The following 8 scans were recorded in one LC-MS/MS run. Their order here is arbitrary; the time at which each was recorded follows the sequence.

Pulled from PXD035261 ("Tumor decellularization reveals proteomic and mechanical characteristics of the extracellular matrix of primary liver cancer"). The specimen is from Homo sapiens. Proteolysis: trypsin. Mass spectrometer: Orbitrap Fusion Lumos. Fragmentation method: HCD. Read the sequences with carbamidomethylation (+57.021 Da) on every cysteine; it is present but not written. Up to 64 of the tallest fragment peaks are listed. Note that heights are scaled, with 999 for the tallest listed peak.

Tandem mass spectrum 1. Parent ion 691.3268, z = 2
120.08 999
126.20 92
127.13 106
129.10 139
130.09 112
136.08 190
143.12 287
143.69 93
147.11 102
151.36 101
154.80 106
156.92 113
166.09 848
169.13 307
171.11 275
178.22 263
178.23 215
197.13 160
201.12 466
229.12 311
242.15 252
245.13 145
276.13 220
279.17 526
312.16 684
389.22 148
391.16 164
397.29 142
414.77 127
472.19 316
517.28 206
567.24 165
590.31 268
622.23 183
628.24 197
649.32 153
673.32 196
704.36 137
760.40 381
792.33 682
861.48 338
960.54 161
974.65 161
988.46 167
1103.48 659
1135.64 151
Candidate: AVAFQDCPVDLF (99%)
Fragment ions: 166.09 -> y1, 279.17 -> y2, 590.31 -> y5, 171.11 -> b2, 242.15 -> b3, 389.22 -> b4, 517.28 -> b5, 792.33 -> b7, 988.46 -> b9, 1103.48 -> b10, 143.12 -> a2, 169.13 -> int. PV-28, 197.13 -> int. PV, 201.12 -> int. DL-28, 229.12 -> int. DL, 276.13 -> int. FQ, 312.16 -> int. PVD, 391.16 -> int. FQD, 472.19 -> int. DCPV, 120.08 -> F immonium
Retention time: 106.6 min

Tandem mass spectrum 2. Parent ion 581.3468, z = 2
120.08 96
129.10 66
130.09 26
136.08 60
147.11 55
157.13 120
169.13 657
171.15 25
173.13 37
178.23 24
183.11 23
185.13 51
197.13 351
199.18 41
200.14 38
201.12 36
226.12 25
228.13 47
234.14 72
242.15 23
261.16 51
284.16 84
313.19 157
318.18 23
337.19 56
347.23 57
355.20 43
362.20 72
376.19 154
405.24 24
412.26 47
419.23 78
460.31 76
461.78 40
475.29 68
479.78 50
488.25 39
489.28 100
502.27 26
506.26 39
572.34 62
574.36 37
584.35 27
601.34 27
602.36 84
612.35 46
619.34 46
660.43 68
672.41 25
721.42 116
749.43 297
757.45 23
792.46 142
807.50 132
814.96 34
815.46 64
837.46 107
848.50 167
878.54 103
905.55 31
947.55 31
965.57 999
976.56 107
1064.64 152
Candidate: PVSAFTVILSK (99%)
Fragment ions: 147.11 -> y1, 234.14 -> y2, 347.23 -> y3, 460.31 -> y4, 660.43 -> y6, 807.50 -> y7, 878.54 -> y8, 965.57 -> y9, 1064.64 -> y10, 197.13 -> b2, 284.16 -> b3, 355.20 -> b4, 502.27 -> b5, 815.46 -> b8, 129.10 -> y1-18, 130.09 -> y1-17, 947.55 -> y9-18, 337.19 -> b4-18, 169.13 -> a2, 572.34 -> prec-18^2+, 173.13 -> int. TV-28, 183.11 -> int. TV-18, 201.12 -> int. TV, 120.08 -> F immonium
Retention time: 86.6 min

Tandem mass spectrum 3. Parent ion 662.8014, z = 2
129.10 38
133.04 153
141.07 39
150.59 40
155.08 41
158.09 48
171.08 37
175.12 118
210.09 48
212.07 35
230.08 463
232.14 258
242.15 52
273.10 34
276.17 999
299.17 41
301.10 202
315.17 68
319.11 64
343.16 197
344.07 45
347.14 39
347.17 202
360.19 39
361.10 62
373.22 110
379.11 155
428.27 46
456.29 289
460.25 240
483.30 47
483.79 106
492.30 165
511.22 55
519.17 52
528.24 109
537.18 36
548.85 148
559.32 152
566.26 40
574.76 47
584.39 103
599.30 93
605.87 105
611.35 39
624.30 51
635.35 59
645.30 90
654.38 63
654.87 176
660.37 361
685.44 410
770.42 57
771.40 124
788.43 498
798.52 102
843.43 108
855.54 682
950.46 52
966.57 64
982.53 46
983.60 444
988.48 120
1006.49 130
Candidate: GTCW(+31.99)QTVIDGR (90%)
Fragment ions: 175.12 -> y1, 232.14 -> y2, 347.17 -> y3, 460.25 -> y4, 559.32 -> y5, 660.37 -> y6, 788.43 -> y7, 1006.49 -> y8, 319.11 -> b3, 537.18 -> b4, 158.09 -> y1-17, 770.42 -> y7-18, 771.40 -> y7-17, 988.48 -> y8-18, 574.76 -> y9-18^2+, 141.07 -> b2-18, 301.10 -> b3-18, 519.17 -> b4-18, 133.04 -> C(cam) immonium
Retention time: 43.3 min

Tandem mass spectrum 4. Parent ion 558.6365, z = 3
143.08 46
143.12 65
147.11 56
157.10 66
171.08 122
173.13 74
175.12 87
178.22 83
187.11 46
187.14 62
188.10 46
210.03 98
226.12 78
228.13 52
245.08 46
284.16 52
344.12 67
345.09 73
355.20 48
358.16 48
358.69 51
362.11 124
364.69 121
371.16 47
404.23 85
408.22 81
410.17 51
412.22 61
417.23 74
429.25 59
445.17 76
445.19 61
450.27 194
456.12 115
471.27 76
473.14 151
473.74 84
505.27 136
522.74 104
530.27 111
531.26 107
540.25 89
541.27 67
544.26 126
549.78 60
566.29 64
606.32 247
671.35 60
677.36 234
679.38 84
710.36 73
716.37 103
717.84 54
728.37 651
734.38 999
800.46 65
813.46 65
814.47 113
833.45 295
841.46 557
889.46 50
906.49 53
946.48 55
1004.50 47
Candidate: HVYGTLGIVGATTTQR (99%)
Fragment ions: 175.12 -> y1, 404.23 -> y3, 505.27 -> y4, 606.32 -> y5, 677.36 -> y6, 734.38 -> y7, 833.45 -> y8, 417.23 -> y8^2+, 671.35 -> b6, 728.37 -> b7, 364.69 -> b7^2+, 841.46 -> b8, 716.37 -> y7-18, 358.69 -> y7-18^2+, 408.22 -> y8-18^2+, 540.25 -> b5-18, 710.36 -> b7-18, 813.46 -> a8, 157.10 -> int. VG, 228.13 -> int. VGA
Retention time: 56.0 min

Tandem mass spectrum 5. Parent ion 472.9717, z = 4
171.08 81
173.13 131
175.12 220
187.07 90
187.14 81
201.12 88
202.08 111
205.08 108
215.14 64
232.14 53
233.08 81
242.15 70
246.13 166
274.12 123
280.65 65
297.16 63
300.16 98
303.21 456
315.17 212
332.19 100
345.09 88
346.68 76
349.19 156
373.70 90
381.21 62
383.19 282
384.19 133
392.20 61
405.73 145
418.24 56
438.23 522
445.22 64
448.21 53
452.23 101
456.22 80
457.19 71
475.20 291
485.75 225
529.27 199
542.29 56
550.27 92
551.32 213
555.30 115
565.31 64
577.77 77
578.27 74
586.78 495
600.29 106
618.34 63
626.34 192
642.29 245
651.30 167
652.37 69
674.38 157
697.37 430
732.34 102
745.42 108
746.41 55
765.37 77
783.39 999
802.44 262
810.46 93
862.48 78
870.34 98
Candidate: NSLCIEN(+0.98)SCIAAHDKR (99%)
Fragment ions: 175.12 -> y1, 303.21 -> y2, 418.24 -> y3, 555.30 -> y4, 626.34 -> y5, 697.37 -> y6, 349.19 -> y6^2+, 810.46 -> y7, 405.73 -> y7^2+, 485.75 -> y8^2+, 529.27 -> y9^2+, 586.78 -> y10^2+, 651.30 -> y11^2+, 202.08 -> b2, 315.17 -> b3, 475.20 -> b4, 577.77 -> y10-18^2+, 578.27 -> y10-17^2+, 642.29 -> y11-18^2+, 297.16 -> b3-18, 457.19 -> b4-18, 173.13 -> int. SL-28, 201.12 -> int. SL, 246.13 -> int. LC-28, 274.12 -> int. LC, 452.23 -> int. AHDK
Retention time: 39.6 min

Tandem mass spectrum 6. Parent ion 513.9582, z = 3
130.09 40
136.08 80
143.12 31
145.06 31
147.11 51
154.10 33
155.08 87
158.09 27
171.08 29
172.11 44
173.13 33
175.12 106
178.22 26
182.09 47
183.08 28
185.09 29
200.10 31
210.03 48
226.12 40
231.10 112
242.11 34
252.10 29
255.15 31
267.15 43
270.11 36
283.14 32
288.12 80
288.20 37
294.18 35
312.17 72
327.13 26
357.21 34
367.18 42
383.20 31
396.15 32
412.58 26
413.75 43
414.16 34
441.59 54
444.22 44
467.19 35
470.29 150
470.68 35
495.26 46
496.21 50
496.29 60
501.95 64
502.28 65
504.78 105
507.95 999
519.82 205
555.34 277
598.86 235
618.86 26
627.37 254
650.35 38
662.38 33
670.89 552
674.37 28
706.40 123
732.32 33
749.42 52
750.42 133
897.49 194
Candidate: QASGSAVLLLRPGDR (99%)
Fragment ions: 175.12 -> y1, 444.22 -> y4, 357.21 -> y6^2+, 413.75 -> y7^2+, 470.29 -> y8^2+, 519.82 -> y9^2+, 555.34 -> y10^2+, 598.86 -> y11^2+, 627.37 -> y12^2+, 670.89 -> y13^2+, 706.40 -> y14^2+, 200.10 -> b2, 158.09 -> y1-17, 182.09 -> b2-18, 183.08 -> b2-17, 270.11 -> b3-17, 327.13 -> b4-17, 414.16 -> b5-17, 674.37 -> b14-18^2+, 172.11 -> a2, 507.95 -> prec-18^3+, 145.06 -> int. SG, 155.08 -> int. PG
Retention time: 58.2 min

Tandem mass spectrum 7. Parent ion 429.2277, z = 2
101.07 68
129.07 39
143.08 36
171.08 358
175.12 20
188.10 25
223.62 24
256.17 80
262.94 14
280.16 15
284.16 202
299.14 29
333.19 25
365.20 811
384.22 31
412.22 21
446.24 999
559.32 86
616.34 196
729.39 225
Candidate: GAP(+15.99)GIP(+15.99)GTR (90%)
Fragment ions: 175.12 -> y1, 333.19 -> y3, 446.24 -> y4, 223.62 -> y4^2+, 559.32 -> y5, 280.16 -> y5^2+, 616.34 -> y6, 729.39 -> y7, 365.20 -> y7^2+, 129.07 -> b2, 299.14 -> b4, 412.22 -> b5, 101.07 -> a2, 384.22 -> a5, 143.08 -> int. P(+15.99)G-28, 171.08 -> int. P(+15.99)G, 284.16 -> int. P(+15.99)GI
Retention time: 23.5 min

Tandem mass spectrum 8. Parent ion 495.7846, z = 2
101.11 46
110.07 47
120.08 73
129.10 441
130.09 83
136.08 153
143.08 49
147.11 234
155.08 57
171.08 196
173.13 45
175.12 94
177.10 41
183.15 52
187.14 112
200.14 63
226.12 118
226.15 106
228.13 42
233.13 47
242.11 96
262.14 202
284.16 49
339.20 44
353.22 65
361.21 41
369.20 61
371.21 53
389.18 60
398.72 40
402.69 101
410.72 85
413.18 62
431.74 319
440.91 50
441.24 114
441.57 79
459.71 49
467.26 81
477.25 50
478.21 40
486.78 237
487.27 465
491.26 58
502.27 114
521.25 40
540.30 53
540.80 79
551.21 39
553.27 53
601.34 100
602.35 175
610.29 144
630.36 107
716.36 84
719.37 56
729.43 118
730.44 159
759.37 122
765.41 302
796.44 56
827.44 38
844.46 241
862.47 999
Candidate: KPYGALVDK (99%)
Fragment ions: 147.11 -> y1, 262.14 -> y2, 361.21 -> y3, 602.35 -> y6, 765.41 -> y7, 862.47 -> y8, 431.74 -> y8^2+, 226.15 -> b2, 630.36 -> b6, 729.43 -> b7, 844.46 -> b8, 129.10 -> y1-18, 130.09 -> y1-17, 371.21 -> b3-18, 827.44 -> b8-17, 101.11 -> a1, 486.78 -> prec-18^2+, 487.27 -> prec-17^2+, 389.18 -> int. PYGA, 502.27 -> int. PYGAL, 601.34 -> int. PYGALV, 136.08 -> Y immonium
Retention time: 41.6 min